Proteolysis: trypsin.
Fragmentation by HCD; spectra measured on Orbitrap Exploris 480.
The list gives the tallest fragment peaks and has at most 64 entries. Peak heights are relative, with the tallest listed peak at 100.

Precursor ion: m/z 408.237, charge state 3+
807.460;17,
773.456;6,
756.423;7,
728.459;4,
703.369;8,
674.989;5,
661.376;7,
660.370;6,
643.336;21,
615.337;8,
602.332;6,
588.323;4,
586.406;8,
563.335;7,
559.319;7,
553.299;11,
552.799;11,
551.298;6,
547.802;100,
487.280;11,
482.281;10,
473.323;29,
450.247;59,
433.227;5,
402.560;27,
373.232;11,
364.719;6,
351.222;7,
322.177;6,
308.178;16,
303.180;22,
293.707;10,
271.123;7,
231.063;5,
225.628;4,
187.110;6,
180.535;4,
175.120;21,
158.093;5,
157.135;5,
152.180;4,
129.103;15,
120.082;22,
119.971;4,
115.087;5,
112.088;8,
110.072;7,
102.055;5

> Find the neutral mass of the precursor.
It comes to 1221.689 Da, via (m/z − 1.00728) × 3.

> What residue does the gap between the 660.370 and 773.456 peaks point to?
Difference 113.086, in line with leucine or isoleucine (L/I) (residue mass 113.084).

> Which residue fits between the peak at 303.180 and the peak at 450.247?
The step is 147.067; phenylalanine (F) has residue mass 147.068 and matches it.

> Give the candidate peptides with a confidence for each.
KMRPFIFGAR
Assignment confidence: 99%
Close rivals: none found

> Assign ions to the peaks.
175.120 y1, 303.180 y3, 450.247 y4, 225.628 y4^2, 563.335 y5, 807.460 y7, 482.281 y8^2, 547.802 y9^2, 660.370 b5, 773.456 b6, 158.093 y1-NH3, 433.227 y4-NH3, 643.336 b5-NH3, 322.177 b5-NH3^2, 756.423 b6-NH3, 402.560 p-NH3^3, 112.088 R-NH3 immonium, 120.082 F immonium

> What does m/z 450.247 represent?
m/z 450.247 is labelled y4, which refers to the last 4 residues (FGAR), charge 1+.